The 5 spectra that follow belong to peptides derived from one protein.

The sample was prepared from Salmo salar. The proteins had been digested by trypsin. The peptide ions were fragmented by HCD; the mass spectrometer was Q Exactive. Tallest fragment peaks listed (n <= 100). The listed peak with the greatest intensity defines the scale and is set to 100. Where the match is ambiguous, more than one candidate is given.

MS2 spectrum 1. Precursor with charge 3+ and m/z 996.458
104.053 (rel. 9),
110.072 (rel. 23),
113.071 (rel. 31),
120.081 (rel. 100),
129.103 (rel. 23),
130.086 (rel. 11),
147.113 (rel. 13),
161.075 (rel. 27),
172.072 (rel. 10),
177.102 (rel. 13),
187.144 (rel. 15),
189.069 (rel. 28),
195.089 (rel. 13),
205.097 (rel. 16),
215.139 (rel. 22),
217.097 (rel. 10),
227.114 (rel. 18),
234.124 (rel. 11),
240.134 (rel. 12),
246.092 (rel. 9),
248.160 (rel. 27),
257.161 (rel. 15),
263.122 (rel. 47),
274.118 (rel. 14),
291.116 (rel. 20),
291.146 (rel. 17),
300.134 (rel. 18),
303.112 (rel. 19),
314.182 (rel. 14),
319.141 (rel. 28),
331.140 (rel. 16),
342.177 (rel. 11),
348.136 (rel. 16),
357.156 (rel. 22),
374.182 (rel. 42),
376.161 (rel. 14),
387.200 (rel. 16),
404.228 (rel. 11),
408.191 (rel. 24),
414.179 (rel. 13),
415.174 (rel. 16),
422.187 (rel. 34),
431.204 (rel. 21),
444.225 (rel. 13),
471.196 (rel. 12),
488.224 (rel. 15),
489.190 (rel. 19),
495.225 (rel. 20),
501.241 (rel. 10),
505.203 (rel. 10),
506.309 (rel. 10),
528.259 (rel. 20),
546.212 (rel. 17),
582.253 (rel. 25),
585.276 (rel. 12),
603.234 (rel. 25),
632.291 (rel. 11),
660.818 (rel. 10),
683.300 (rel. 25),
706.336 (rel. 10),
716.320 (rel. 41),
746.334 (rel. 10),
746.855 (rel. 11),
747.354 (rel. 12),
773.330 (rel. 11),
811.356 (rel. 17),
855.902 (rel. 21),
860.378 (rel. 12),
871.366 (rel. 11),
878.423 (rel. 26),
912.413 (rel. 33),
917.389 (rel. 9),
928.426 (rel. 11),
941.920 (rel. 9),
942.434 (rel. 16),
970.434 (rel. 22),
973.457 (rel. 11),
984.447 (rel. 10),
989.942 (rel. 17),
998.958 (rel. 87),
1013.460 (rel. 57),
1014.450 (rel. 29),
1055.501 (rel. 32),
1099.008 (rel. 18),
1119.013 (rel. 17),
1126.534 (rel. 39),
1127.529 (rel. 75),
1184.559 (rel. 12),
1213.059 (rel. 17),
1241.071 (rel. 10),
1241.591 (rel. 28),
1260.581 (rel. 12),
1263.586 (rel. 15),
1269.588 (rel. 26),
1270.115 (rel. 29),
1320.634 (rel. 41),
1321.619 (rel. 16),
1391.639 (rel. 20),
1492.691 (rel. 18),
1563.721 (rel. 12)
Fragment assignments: y1 +K (147.11) | y2 +T (248.16) | y3 +C[+57.0215] (408.19) | y4 +S (495.23) | y5 +S (582.25) | y6 +T (683.30) | y7 +Q (811.36) | y8 +T (912.41) | y9 +T (1013.46) | y10 +L (1126.53) | y11 +H (1263.59) | y11++ (632.29) | y12 +G (1320.63) | y12++ (660.82) | y13 +A (1391.64) | y14 +T (1492.69) | y14++ (746.86) | y15 +A (1563.72) | y16++ +F (855.90) | y18++ +GD (941.92) | y19++ +G (970.43) | y20++ +G (998.96) | y21++ +L (1055.50) | y22++ +S (1099.01) | y23++ +G (1127.53) | y26++ +GGL (1241.07) | y27++ +G (1269.59) | b2 +GM (189.07) | b3 +G (246.09) | b4 +G (303.11) | y1-H2O (129.10) | y1-NH3 (130.09) | y20-H2O++ (989.94) | y23-NH3++ (1119.01) | y27-H2O++ (1260.58) | b6-H2O (489.19) | b7-H2O (546.21) | b8-H2O (603.23) | b9-H2O (716.32) | b10-H2O (773.33) | b11-H2O (860.38) | b12-H2O (973.46) | a2 (161.08) | int. GGG (172.07) | int. GF-CO (177.10) | int. LT-CO (187.14) | int. GH (195.09) | int. GF (205.10) | int. LT (215.14) | int. GGFG (319.14) | imm M (104.05) | imm H (110.07) | imm F (120.08) | y14++ 13C (747.35)
Peptide matches:
* GMGGFGGGLGSLGGGDFATAGHLTTQTSSC[+57.0215]TK (confidence 0.99)

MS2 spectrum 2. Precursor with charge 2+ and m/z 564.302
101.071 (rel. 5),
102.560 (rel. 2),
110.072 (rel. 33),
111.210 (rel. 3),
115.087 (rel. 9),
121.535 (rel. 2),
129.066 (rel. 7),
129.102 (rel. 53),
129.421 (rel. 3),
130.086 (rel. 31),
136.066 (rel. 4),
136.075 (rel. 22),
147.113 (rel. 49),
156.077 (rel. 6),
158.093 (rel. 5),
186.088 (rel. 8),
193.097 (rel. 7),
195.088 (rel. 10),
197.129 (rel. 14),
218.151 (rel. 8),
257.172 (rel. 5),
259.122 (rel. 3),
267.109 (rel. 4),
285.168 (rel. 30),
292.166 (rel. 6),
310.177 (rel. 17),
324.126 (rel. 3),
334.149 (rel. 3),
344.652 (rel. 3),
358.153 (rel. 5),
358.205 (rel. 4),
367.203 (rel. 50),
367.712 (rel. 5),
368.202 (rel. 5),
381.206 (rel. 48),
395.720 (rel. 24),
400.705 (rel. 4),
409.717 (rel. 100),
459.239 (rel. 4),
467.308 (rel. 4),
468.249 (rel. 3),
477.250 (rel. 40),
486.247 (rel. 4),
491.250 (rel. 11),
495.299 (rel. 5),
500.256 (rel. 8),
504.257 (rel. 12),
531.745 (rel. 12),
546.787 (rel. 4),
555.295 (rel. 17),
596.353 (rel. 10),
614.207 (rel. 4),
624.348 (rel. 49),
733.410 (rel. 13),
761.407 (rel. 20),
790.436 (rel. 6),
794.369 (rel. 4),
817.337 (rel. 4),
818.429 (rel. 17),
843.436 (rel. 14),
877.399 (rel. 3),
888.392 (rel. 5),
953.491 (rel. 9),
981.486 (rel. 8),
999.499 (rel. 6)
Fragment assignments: y1 +K (147.11) | y2 +Y (310.18) | y4 +HG (504.26) | y7 +PIE (843.44) | b2 +GA (129.07) | b3 +R (285.17) | b5 +PI (495.30) | b6 +E (624.35) | b7 +H (761.41) | b7++ (381.21) | b8 +G (818.43) | b8++ (409.72) | b9 +Y (981.49) | b9++ (491.25) | y1-H2O (129.10) | y1-NH3 (130.09) | y2-H2O (292.17) | y4-H2O (486.25) | a2 (101.07) | a3 (257.17) | a5 (467.31) | a6 (596.35) | a7 (733.41) | a8 (790.44) | a9 (953.49) | parent-H2O++ (555.30) | int. HG (195.09) | int. EH (267.11) | int. HGY (358.15) | int. PIEH (477.25) | imm H (110.07) | imm Y (136.08)
Peptide matches:
* GARPIEHGYK (confidence 0.99)

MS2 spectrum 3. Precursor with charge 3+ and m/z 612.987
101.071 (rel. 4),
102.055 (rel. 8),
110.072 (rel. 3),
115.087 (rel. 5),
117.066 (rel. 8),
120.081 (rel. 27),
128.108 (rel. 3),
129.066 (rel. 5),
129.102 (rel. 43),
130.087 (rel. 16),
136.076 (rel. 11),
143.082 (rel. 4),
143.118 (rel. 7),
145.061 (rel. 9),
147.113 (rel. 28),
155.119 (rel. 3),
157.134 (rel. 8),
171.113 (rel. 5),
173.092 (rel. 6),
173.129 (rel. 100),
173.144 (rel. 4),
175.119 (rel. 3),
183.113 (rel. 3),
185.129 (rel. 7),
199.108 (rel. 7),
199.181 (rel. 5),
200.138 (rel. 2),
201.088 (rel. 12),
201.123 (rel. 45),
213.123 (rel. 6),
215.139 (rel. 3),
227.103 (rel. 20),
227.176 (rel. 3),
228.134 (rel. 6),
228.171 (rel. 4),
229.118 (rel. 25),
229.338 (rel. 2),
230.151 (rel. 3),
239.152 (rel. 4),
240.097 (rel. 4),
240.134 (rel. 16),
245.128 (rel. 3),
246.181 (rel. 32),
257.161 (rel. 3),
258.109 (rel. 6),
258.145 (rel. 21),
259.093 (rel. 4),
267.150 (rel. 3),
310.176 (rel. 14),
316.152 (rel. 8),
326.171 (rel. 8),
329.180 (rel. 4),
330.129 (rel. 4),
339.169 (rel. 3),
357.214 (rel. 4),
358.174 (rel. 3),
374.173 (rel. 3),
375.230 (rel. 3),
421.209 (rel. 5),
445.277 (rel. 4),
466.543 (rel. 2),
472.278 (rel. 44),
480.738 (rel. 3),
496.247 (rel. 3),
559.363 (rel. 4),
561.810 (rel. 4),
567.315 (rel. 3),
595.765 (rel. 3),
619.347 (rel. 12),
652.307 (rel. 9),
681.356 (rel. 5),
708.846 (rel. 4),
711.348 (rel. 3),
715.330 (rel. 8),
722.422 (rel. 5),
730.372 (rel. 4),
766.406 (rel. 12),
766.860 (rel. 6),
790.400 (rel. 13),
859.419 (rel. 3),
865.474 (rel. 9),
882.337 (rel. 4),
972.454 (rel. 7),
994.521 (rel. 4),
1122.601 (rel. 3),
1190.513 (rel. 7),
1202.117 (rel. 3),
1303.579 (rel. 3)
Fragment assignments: y1 +K (147.11) | y2 +V (246.18) | y3 +E (375.23) | y4 +P (472.28) | y5 +F (619.35) | y5++ (310.18) | y6 +F (766.41) | y7 +V (865.47) | y8 +E (994.52) | y9 +K (1122.60) | y9++ (561.81) | y13++ (790.40) | b2 +SG (145.06) | b3 +L (258.15) | b4 +A (329.18) | b7 +EEQ (715.33) | b9 +KE (972.45) | y1-H2O (129.10) | y1-NH3 (130.09) | y2-H2O (228.17) | y3-H2O (357.21) | y11-H2O++ (681.36) | b3-H2O (240.13) | a2 (117.07) | a3 (230.15) | int. PEV (326.17) | int. AEE (330.13) | int. FPE (374.17) | imm Q (101.07) | imm E (102.06) | imm F (120.08)
Peptide matches:
* SGLAEEQKEVFFPEVK (confidence 0.90)

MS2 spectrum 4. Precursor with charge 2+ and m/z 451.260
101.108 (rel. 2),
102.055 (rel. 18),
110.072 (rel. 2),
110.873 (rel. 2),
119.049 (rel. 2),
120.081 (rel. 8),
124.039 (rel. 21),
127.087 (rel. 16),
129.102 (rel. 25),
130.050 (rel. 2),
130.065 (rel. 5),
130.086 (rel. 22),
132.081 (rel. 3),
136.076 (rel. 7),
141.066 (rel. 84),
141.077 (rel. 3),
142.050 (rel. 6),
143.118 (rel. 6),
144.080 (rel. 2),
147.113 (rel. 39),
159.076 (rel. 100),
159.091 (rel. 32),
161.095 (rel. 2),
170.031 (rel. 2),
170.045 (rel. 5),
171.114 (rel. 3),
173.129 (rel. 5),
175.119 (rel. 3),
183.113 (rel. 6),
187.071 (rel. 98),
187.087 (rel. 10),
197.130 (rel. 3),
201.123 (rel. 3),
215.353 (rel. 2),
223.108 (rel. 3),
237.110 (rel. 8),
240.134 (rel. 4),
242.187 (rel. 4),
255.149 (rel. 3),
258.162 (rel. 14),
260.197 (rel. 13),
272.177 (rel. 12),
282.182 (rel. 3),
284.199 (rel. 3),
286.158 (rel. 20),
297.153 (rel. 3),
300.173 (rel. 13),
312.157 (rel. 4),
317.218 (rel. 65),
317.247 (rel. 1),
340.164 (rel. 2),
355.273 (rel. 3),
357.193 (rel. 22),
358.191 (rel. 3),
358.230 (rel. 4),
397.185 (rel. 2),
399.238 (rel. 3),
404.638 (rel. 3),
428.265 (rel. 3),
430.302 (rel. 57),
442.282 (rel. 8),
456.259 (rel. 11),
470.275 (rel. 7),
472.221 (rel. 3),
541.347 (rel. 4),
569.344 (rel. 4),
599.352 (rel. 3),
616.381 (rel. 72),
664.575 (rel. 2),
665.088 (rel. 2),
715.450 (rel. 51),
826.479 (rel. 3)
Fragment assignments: y1 +K (147.11) | y2 +L (260.20) | y3 +G (317.22) | y4 +L (430.30) | y5 +W (616.38) | y6 +V (715.45) | y6++ (358.23) | b2 +GE (187.07) | b4 +VW (472.22) | y1-H2O (129.10) | y1-NH3 (130.09) | y2-H2O (242.19) | y5-NH3 (599.35) | y7-H2O (826.48) | a2 (159.08) | int. LG-CO (143.12) | int. LG (171.11) | int. WL-CO (272.18) | int. LGL (284.20) | int. WL (300.17) | int. WLG (357.19) | int. VWL (399.24) | int. VWLG (456.26) | int. WLGL (470.28) | imm K (101.11) | imm E (102.06) | imm W (159.09)
Peptide matches:
* GEVWLGLK (confidence 0.99)

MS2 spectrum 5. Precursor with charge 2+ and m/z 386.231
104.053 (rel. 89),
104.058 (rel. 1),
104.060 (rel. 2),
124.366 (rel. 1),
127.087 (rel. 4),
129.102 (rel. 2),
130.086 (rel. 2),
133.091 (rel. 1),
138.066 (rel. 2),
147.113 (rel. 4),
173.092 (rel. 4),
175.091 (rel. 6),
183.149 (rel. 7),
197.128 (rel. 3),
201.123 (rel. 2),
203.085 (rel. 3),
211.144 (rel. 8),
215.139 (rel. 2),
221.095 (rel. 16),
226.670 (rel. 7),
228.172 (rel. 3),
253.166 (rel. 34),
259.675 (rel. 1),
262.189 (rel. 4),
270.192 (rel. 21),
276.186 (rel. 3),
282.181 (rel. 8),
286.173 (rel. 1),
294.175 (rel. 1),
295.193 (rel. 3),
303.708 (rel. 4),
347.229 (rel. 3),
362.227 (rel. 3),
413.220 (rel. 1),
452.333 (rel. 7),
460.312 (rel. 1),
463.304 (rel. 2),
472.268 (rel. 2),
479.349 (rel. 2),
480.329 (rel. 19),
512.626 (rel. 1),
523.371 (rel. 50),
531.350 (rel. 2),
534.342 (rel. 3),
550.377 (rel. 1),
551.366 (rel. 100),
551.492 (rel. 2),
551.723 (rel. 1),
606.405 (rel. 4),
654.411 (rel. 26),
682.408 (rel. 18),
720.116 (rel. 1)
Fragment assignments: y2 +MA (221.10) | b2 +IR (270.19) | b4 +PL (480.33) | b5 +A (551.37) | b5++ (276.19) | b6 +M (682.41) | y2-H2O (203.09) | b2-NH3 (253.17) | b4-NH3 (463.30) | b5-NH3 (534.34) | a4 (452.33) | a5 (523.37) | a6 (654.41) | int. PL-CO (183.15) | int. PL (211.14) | int. PLA (282.18) | int. PLAM (413.22) | imm M (104.05)
Peptide matches:
* IRPLAMA (confidence 0.90)

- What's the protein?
  Fibrinogen alpha chain isoform X1 (fga, A0A1S3SBW9).

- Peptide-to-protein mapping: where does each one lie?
  GARPIEHGYK (30-39), SGLAEEQKEVFFPEVK (237-252), GMGGFGGGLGSLGGGDFATAGHLTTQTSSCTK (326-357), GEVWLGLK (572-579), IRPLAMA (734-740).

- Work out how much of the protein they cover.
  The peptides include 73 of the 740 residues of the protein (10%).